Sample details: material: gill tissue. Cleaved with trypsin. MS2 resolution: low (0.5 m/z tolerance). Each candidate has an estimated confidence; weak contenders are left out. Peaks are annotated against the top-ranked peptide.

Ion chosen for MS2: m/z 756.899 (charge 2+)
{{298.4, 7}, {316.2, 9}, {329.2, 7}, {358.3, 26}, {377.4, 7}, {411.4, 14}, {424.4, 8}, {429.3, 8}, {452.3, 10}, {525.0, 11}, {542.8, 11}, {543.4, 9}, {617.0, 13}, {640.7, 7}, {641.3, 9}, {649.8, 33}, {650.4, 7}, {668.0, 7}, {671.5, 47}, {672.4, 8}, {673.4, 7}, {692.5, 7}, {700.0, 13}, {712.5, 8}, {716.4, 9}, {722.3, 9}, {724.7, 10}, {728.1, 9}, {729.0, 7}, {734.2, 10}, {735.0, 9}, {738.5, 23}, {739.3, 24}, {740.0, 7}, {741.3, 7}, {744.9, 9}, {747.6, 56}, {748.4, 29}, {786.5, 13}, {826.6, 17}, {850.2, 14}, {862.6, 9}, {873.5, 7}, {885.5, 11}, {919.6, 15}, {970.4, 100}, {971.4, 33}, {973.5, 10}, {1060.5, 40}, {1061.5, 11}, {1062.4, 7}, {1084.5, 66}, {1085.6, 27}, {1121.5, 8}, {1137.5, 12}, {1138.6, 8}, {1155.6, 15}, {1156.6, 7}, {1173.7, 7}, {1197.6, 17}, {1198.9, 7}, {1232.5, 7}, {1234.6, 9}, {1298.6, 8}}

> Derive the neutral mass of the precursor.
Take the m/z, subtract 1.00728, multiply what remains by 2, and you get 1511.783 Da.

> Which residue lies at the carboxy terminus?
Residue: lysine (K).

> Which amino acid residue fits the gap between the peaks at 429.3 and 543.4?
Subtraction gives 114.1, which matches the residue mass of asparagine (N) (114.0).

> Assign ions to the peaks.
b3 (316.2) | y3 (358.3) | b4-H2O (411.4) | b4 (429.3) | y10(2+) (542.8) | b5 (543.4) | y12(2+) (649.8) | p-H2O(2+) (747.6) | y7 (786.5) | y8 (873.5) | a9 (885.5) | y9 (970.4) | y9+i (971.4) | y10 (1084.5) | y10+i (1085.6) | b11-H2O (1137.5) | b11 (1155.6) | b11+i (1156.6) | y11 (1197.6) | b12-H2O (1234.6) | y12 (1298.6)

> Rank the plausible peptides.
* TLTINPSADLEPNK 99%

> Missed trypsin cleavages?
Zero.